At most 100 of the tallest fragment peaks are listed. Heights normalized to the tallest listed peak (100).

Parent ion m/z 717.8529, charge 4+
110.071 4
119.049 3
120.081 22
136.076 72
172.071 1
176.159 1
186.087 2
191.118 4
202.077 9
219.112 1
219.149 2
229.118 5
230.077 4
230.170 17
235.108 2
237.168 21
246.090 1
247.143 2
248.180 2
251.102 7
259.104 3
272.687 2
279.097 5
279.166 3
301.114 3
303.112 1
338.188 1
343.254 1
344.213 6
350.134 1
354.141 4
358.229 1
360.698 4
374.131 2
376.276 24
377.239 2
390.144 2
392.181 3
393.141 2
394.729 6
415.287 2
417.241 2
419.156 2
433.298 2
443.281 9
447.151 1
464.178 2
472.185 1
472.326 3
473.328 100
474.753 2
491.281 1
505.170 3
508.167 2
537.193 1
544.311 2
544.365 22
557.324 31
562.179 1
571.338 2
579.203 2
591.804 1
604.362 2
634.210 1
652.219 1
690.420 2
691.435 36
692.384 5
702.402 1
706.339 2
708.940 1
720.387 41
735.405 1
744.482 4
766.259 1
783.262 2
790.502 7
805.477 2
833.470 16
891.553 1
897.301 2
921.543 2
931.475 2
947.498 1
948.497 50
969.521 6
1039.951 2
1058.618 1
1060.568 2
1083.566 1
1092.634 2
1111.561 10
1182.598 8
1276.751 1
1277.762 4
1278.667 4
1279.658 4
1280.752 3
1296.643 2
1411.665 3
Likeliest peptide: [+229.1629]-NVNYIDYANDYDSGNMVFAPK[+229.1629] (confident)
PTMs: a TMT 6/10/11-plex tag on the N-terminus and a TMT 6/10/11-plex tag on K21
Elemental formula: C123[13C]8H192N28[15N]2O40S
Theoretical neutral mass: 2867.3842 Da
Intensity explained: 82%
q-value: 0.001
Source protein: Carboxypeptidase regulatory-like domain-containing protein (EU348_17620, A0A411DRC8)
Position in protein: 921-941
Observed mass: 2867.382 Da
Residues whose order the peaks leave open: Y11-N15
Fragment ions: 376.276 y1, 473.328 y2, 237.168 y2^2, 544.365 y3, 272.687 y3^2, 691.435 y4, 790.502 y5, 921.543 y6, 344.213 b1, 443.281 b2, 557.324 b3, 720.387 b4, 833.470 b5, 948.497 b6, 1111.561 b7, 1182.598 b8, 1296.643 b9, 1411.665 b10, 931.475 b6-17, 415.287 a2, 805.477 a5, 1083.566 a7, 172.071 internal GN, 186.087 internal AN, 191.118 internal FA-28, 219.112 internal FA, 219.149 internal VF-28, 229.118 internal ID, 230.077 internal ND, 235.108 internal YA, 246.090 internal NM, 247.143 internal VF, 251.102 internal DY-28, 259.104 internal SGN, 279.097 internal DY, 301.114 internal AND, 303.112 internal GNM, 350.134 internal DYA, 374.131 internal DSGN, 390.144 internal SGNM, 392.181 internal YID, 393.141 internal NDY, 464.178 internal DYAN, 508.167 internal NDYD, 120.081 imm F, 136.076 imm Y, 230.170 intact tag

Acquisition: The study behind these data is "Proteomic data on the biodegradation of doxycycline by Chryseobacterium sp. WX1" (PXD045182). Species sampled: Chryseobacterium sp. P567. Conditions of this sample: strain: WX1; material: cells; time: 24 h; medium: doxycycline degradation medium. Protease: trypsin. The measurements used Orbitrap Exploris 480 as the mass spectrometer and HCD for fragmentation.